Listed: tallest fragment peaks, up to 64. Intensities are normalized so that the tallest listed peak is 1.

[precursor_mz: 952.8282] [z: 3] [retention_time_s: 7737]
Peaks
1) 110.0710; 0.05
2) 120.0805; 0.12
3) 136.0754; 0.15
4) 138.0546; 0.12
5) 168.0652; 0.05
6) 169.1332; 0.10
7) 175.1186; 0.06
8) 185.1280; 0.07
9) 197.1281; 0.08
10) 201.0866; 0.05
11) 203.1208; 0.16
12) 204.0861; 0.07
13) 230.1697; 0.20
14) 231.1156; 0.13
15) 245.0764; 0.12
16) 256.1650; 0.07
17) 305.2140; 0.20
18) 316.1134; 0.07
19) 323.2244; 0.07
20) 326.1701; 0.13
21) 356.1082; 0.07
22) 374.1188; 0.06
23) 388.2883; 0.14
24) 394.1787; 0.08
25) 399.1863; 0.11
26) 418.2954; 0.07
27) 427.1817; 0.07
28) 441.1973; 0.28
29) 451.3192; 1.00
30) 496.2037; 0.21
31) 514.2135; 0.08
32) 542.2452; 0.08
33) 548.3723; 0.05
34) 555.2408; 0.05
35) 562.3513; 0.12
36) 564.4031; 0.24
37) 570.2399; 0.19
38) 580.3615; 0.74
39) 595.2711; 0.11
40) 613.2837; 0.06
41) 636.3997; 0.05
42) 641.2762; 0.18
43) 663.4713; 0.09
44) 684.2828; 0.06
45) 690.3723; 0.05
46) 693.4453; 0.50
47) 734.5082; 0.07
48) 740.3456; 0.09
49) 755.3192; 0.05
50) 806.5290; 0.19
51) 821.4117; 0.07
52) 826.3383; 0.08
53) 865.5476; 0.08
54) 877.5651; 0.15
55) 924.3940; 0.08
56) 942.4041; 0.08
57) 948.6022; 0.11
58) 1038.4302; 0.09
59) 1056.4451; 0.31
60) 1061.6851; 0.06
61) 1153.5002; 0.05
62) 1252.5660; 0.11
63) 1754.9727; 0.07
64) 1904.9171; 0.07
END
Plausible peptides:
- MVYSTC(cam)SLNPVEDEAVIAALLEK(tmtpro) [almost certain, 99%]
Precursor mass error: +0.2 ppm
Matched intensity: 67%
Bonds covered: 13 of 22
Neutral mass: 2855.463 Da
Order taken from the database: M1-V2, S4-L8, E12-V16
What each peak is:
| m/z | ion |
|---|---|
| 451.3192 | y1 |
| 580.3615 | y2 |
| 693.4453 | y3 |
| 1056.4451 | b9 |
| 441.1973 | int. PVED |
| 305.2140 | intact tag |
| 570.2399 | int. PVEDE |
| 806.5290 | y4 |
| 641.2762 | int. PVEDEA |
| 203.1208 | a2 |
| 877.5651 | y5 |
| 136.0754 | imm Y |
| 326.1701 | int. PVE |
| 231.1156 | b2 |
| 562.3513 | y2-H2O |
| 245.0764 | int. ED |
| 948.6022 | y6 |
| 1252.5660 | b11 |
| 169.1332 | int. PV-CO |
| 1038.4302 | b9-H2O |
| 942.4041 | b8 |
| 924.3940 | b8-H2O |
| 394.1787 | b3 |
| 197.1281 | int. PV |
| 185.1280 | int. IA |
| 256.1650 | int. IAA |
| 356.1082 | int. EDE-H2O |
| 316.1134 | int. DEA |
| 1061.6851 | y7 |
| 374.1188 | int. EDE |
| 1153.5002 | b10 |
| 201.0866 | int. EA |

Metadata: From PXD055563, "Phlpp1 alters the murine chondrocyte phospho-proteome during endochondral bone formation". The origin of the sample is Mus musculus. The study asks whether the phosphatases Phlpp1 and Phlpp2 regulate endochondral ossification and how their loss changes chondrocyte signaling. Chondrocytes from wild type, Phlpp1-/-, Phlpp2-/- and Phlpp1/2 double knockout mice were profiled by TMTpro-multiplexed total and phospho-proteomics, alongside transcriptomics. Digestion enzyme: trypsin. The experiment used Orbitrap Fusion Lumos as its mass spectrometer.